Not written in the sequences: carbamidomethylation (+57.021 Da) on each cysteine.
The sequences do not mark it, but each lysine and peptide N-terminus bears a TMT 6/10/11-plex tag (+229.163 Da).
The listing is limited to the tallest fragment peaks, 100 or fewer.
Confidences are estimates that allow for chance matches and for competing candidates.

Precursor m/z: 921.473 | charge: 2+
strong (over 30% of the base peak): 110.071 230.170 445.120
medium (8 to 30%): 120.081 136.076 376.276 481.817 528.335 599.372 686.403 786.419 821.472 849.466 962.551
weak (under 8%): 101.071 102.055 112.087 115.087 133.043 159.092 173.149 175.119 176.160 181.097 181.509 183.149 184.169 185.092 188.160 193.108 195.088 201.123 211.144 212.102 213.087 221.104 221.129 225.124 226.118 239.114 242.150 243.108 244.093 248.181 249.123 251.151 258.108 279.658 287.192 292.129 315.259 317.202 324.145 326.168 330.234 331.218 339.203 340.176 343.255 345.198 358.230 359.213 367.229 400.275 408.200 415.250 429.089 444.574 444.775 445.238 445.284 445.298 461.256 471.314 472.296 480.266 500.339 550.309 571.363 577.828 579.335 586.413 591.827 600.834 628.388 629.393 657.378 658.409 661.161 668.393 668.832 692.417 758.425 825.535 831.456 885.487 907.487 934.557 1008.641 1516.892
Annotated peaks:
358.230,b1
415.250,b2
528.335,b3
599.372,b4
686.403,b5
849.466,b6
962.551,b7
550.309,b8²⁺
600.834,b9²⁺
243.108,y2-H2O
244.093,y2-NH3
668.393,b5-H2O
831.456,b6-H2O
591.827,b9-H2O²⁺
330.234,a1
500.339,a3
658.409,a5
821.472,a6
934.557,a7
242.150,internal GLA
101.071,imm Q
110.071,imm H
120.081,imm F
136.076,imm Y
230.170,intact tag
Assignment: QGLASYLHTFAYQN
ID confidence: near certain
Modified residues: only the fixed ones | Formula: C82[13C]4H125N20[15N]O24 | Monoisotopic mass: 1840.9311 Da | From protein: Aminopeptidase N (ANPEP, P15144) | Position in protein: 498-511 | Neutral mass: 1840.931 Da | Termini: one end was not made by the enzyme

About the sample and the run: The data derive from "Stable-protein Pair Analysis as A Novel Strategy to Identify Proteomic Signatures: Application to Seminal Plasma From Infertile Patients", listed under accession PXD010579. The specimen is from Homo sapiens. Experimental condition: material: seminal plasma. Proteins were proteolysed with trypsin. Fragment spectra were generated by HCD and measured on LTQ Orbitrap Velos.